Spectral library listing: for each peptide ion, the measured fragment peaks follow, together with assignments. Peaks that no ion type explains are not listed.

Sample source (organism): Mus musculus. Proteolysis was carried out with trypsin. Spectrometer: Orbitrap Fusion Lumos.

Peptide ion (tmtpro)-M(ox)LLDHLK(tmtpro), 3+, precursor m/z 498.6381
305.214 238 whole tag
451.320 507 y1
452.250 999 b1
501.335 246 b2-64
537.339 90 a2
565.333 338 b2
Match confidence: 90%

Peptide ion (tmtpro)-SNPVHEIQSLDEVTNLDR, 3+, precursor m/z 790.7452
110.071 417 H immonium
175.119 271 y1
267.108 175 internal HE
305.214 110 whole tag
506.289 859 b2
603.341 155 b3
674.414 229 a4
702.410 999 b4
717.388 116 y6
839.469 581 b5
846.430 337 y7
961.457 205 y8
968.511 768 b6
1074.541 155 y9
1081.595 114 b7
1161.572 443 y10
1209.655 135 b8
1272.609 219 y11-17
1289.630 270 y11
1402.713 382 y12
1409.768 319 b10
1531.754 233 y13
1668.815 195 y14
Match confidence: 99%